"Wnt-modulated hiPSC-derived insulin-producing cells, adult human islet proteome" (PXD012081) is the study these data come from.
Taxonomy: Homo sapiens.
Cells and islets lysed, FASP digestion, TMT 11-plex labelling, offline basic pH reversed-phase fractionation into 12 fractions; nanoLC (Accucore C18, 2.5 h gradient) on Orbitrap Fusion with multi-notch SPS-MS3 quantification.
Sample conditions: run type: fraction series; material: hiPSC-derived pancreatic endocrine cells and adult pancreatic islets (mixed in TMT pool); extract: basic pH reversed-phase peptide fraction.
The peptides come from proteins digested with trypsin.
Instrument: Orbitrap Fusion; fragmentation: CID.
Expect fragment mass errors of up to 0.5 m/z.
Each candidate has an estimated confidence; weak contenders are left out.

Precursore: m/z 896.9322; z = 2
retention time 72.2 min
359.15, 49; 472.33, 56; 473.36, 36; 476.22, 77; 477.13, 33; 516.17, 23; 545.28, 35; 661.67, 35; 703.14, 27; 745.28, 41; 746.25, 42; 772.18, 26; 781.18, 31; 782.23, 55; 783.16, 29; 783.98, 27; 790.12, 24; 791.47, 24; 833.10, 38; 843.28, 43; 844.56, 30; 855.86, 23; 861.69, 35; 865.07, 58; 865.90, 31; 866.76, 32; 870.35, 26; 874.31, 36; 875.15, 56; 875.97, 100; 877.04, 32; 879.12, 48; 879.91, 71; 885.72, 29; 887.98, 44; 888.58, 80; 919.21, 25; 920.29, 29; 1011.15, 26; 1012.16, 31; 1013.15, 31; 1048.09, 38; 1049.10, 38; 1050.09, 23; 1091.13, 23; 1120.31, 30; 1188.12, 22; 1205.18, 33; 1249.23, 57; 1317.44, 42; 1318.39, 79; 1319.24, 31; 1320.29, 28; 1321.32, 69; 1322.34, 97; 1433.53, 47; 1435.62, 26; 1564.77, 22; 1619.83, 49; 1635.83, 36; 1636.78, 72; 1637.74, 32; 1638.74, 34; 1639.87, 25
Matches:
1. [TMT6plex]-MDLNSEQ[Deamidated]AEQLER 45%
Precursor neutral mass: 1791.850 Da
Fragment annotation: y4+ = 545.28, y6+ = 745.28, y7+ = 874.31, y11+ = 1317.44, b2+ = 476.22, b4+ = 703.14, b5+ = 790.12, b6+ = 919.21, b5-H2O+ = 772.18, parent-H2O++ = 887.98, b2+ M+1 = 477.13